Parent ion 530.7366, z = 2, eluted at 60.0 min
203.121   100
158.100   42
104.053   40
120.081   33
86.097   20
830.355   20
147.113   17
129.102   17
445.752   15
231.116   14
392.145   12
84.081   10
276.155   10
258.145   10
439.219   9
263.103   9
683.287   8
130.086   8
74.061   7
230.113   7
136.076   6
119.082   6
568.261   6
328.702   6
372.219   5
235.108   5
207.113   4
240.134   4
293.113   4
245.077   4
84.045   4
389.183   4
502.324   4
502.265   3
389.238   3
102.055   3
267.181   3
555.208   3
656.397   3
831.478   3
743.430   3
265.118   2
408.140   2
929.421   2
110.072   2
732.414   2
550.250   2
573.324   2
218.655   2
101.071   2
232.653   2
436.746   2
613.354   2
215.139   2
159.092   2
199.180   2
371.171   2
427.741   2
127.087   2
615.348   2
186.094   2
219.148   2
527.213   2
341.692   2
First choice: MVFDEYEK
ID confidence: almost certain, 99%
Modifications: none; Elemental formula: C48H69N9O16S; Calculated monoisotopic mass: 1059.4583 Da; Precursor error: +0.3 ppm; Explained intensity: 67%; Cleavages seen: 7 of 7; Protein match: Annexin (anxa6, A0A8C4HR28); Taxon: Dicentrarchus labrax; Precursor neutral mass: 1059.459 Da; Order taken from the database: none
Fragment ions:
203.121   100 (a2)
158.100   42 (unassigned)
104.053   40 (M immonium)
120.081   33 (F immonium)
86.097   20 (unassigned)
830.355   20 (y6)
147.113   17 (y1)
129.102   17 (y1-H2O)
445.752   15 (unassigned)
231.116   14 (b2)
392.145   12 (int. FDE)
84.081   10 (K-NH3 immonium)
276.155   10 (y2)
258.145   10 (y2-H2O)
439.219   9 (y3)
263.103   9 (int. FD)
683.287   8 (y5)
130.086   8 (y1-NH3)
74.061   7 (unassigned)
230.113   7 (unassigned)
136.076   6 (Y immonium)
119.082   6 (unassigned)
568.261   6 (y4)
328.702   6 (unassigned)
372.219   5 (unassigned)
235.108   5 (int. FD-CO)
207.113   4 (unassigned)
240.134   4 (unassigned)
293.113   4 (int. EY)
245.077   4 (int. DE)
84.045   4 (E-H2O immonium)
389.183   4 (unassigned)
502.324   4 (unassigned)
502.265   3 (unassigned)
389.238   3 (unassigned)
102.055   3 (E immonium)
267.181   3 (unassigned)
555.208   3 (int. FDEY)
656.397   3 (unassigned)
831.478   3 (unassigned)
743.430   3 (unassigned)
265.118   2 (int. EY-CO)
408.140   2 (int. DEY)
929.421   2 (y7)
110.072   2 (unassigned)
732.414   2 (unassigned)
550.250   2 (y4-H2O)
573.324   2 (unassigned)
218.655   2 (unassigned)
101.071   2 (unassigned)
232.653   2 (unassigned)
436.746   2 (unassigned)
613.354   2 (unassigned)
215.139   2 (unassigned)
159.092   2 (unassigned)
199.180   2 (unassigned)
371.171   2 (unassigned)
427.741   2 (unassigned)
127.087   2 (unassigned)
615.348   2 (unassigned)
186.094   2 (unassigned)
219.148   2 (unassigned)
527.213   2 (unassigned)
341.692   2 (unassigned)

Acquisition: The analysed material came from Dicentrarchus labrax. Conditions of this sample: material: liver; time: 85 days of feeding. The peptides result from digestion with trypsin. Measured on Q Exactive.